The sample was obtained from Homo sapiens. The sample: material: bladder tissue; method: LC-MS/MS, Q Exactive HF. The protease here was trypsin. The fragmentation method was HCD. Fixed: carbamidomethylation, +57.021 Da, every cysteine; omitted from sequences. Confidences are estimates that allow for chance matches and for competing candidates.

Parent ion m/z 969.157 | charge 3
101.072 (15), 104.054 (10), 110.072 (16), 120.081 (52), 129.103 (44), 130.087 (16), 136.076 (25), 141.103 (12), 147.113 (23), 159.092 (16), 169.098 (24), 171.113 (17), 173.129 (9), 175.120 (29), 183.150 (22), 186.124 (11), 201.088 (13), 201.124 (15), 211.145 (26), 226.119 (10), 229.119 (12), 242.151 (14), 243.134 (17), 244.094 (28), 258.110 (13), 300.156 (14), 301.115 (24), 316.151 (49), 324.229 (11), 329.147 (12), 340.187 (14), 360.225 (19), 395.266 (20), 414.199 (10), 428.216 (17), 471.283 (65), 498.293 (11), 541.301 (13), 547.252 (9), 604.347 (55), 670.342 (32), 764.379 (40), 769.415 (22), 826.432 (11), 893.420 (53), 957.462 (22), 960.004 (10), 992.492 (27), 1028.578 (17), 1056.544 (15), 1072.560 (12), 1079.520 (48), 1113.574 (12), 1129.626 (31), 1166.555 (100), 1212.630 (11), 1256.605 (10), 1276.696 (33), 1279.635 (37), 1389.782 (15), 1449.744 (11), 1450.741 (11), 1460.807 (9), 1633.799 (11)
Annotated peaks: y1 +K 147.113; y4 +GGV 360.225; y6 +PF 604.347; y7 +C 764.379; y8 +E 893.420; y9 +V 992.492; y10 +S 1079.520; y11 +S 1166.555; y12 +I 1279.635; y14 +GL 1449.744; b2 +VA 171.113; b3 +E 300.156; b4 +Q 428.216; b5 +L 541.301; b6 +E 670.342; b7 +V 769.415; b8 +G 826.432; b10 +MV 1056.544; b11 +G 1113.574; b12 +V 1212.630; y1-H2O 129.103; y1-NH3 130.087; int IS-CO 173.129; int AE 201.088; int IS 201.124; int EV 229.119; int QL 242.151; int LE 243.134; int NE 244.094; int EQ 258.110; int NEG 301.115; int SVE 316.151; int AEQ 329.147; int NEGL 414.199; Q immonium 101.072; M immonium 104.054; F immonium 120.081; y14 iso1 1450.741
Peptide: VAEQLEVGMVGVNEGLISSVECPFGGVK as its M+1 isotope
Estimated confidence: 0.90
Calculated monoisotopic mass: 2903.4409 Da | Bond coverage: 20 of 27 | Organism: Homo sapiens